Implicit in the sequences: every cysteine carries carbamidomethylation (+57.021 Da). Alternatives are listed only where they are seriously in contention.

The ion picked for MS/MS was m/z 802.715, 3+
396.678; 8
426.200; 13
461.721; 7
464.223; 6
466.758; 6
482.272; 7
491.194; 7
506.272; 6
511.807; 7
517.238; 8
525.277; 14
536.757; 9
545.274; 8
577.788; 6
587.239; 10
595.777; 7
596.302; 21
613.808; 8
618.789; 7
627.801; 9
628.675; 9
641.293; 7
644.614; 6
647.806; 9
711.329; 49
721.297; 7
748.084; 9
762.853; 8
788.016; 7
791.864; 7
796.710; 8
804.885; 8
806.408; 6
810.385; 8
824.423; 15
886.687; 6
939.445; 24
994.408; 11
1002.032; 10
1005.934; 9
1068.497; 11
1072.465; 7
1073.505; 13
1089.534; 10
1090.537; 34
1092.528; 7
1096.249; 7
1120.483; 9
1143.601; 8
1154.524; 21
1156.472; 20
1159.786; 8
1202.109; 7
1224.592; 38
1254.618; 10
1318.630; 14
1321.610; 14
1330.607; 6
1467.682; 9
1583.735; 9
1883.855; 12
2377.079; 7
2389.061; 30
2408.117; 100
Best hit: LKTQFNNNEYSQDLDAYNTK
Chance of being right: 90%
Mods: none
Molecular formula: C104H156N28O38
Share of listed intensity explained: 27%
Source protein: Apolipoprotein B-100 (APOB, P04114)
Species: Homo sapiens
Residues whose order the peaks leave open: L1-E9, S11-Q12, Y17-K20
Marked peaks:
525.277: y4+
536.757: b9-NH3++
545.274: b9++
596.302: y5+
711.329: y6+
791.864: b13++
796.710: p-H2O+++
806.408: y7-H2O+
824.423: y7+
939.445: y8+
1089.534: b9+
1154.524: y10+
1321.610: b11-H2O+
1467.682: b12+

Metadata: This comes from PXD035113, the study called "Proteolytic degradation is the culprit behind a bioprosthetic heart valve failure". Sample source (organism): Homo sapiens. Peptides were generated by digestion with trypsin. The peptides were measured on maXis.